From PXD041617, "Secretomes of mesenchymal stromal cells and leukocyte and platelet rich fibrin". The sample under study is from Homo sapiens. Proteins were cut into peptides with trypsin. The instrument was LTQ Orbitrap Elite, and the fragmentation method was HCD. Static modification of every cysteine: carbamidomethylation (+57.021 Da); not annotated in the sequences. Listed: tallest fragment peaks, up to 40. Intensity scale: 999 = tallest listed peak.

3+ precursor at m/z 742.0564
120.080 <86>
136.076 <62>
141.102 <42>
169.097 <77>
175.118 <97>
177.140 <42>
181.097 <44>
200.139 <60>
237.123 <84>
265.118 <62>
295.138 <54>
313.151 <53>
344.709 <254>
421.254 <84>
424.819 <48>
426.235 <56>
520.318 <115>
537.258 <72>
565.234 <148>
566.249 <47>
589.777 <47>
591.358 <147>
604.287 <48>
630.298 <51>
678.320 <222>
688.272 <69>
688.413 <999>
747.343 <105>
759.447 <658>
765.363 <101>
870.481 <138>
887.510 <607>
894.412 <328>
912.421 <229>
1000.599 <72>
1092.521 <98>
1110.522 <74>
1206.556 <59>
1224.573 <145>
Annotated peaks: {"175.118": "y1 +R", "421.254": "y3 +VF", "520.318": "y4 +V", "591.358": "y5 +A", "688.413": "y6 +P", "344.709": "y6^2", "759.447": "y7 +A", "887.510": "y8 +Q", "1000.599": "y9 +I", "265.118": "b2 +TY", "565.234": "b4 +YH", "678.320": "b5 +L", "765.363": "b6 +S", "912.421": "b7 +F", "1110.522": "b9 +PT", "1224.573": "b10 +N", "870.481": "y8-NH3", "747.343": "b6-H2O", "894.412": "b7-H2O", "1092.521": "b9-H2O", "1206.556": "b10-H2O", "237.123": "a2", "141.102": "internal-AP-CO", "169.097": "internal-AP", "295.138": "internal-PTN-H2O", "313.151": "internal-PTN", "426.235": "internal-PTNI", "120.080": "imm(F)", "136.076": "imm(Y)"}
Hits: {"TYYHLSFPTNIQAPAVVFR": 0.99}
Mods: none
Calculated monoisotopic mass: 2223.1477 Da
Precursor mass error: -0.1 ppm
Matched intensity: 91%
Backbone bonds with an ion: 14 of 18
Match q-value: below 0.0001
Neutral mass: 2223.147 Da
Termini: one end was not made by the enzyme